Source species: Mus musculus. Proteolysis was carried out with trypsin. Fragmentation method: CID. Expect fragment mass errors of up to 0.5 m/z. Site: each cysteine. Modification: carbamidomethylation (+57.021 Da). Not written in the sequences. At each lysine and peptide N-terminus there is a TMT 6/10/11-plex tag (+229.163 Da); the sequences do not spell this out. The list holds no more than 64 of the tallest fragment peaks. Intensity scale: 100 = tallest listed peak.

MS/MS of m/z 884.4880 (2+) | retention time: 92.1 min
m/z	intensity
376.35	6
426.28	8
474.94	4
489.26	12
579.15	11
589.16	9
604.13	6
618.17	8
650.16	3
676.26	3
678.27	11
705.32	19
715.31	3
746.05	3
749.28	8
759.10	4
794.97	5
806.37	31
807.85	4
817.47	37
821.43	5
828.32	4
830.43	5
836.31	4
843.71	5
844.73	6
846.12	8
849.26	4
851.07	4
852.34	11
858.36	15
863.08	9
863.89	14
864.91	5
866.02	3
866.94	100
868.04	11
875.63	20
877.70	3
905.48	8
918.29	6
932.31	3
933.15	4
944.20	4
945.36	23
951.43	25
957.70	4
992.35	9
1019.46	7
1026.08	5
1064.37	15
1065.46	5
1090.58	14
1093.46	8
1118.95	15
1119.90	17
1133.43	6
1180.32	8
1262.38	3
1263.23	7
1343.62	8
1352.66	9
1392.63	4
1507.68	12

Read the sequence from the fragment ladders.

A neutral mass of 1766.961 Da follows from the precursor at m/z 884.4880 with charge 2+.

y ions: C-terminus first, starting mass water plus a proton (19.018):
y1 376.35: +357.33 = K(+229.16)
y ion 817.47: +441.12 = a gap (residues unknown)
y ion 1019.46: +201.99 = maybe A + M, or D + S, or T + T; order not shown
y ion 1090.58: +71.12 = A
y ion 1352.66: +262.08 = maybe D + F, or D + M(+15.99), or M + M, or V + Y; order not shown
Last y ion to whole peptide (MH+): 415.31 = W with the terminal +229.16

b ions in order from the N-terminus, measured from a proton (1.007):
b2 579.15: +578.14 = maybe W + Y, after taking off the terminal +229.16; order not shown
b3 678.27: +99.12 = V
b4 749.28: +71.01 = A
b5 836.31: +87.03 = S
b6 951.43: +115.12 = D
b ion 1065.46: +114.03 = a mass that would fit N, or G + G
b ion 1392.63: +327.17 = a gap (residues unknown)
Last b ion to MH+ minus water: 357.33 = K(+229.16)

The complement of y 1352.66 lies 162.83 from b 579.15: Y

So far the sequence reads WYVASD[gap 114.03][gap 327.17]K, with masses in place of the unread parts.

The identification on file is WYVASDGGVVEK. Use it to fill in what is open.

114.03 = GG (calculated 114.043)
327.17 = VVE (calculated 327.179)
Peptide mass: 1766.961 Da (calculated).

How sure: 0.99
Peak labels:
376.35 → y1
579.15 → b2
678.27 → b3
749.28 → b4
817.47 → y6
836.31 → b5
875.63 → precursor-H2O 2+
951.43 → b6
1019.46 → y8
1065.46 → b8
1090.58 → y9
1352.66 → y11
1392.63 → b11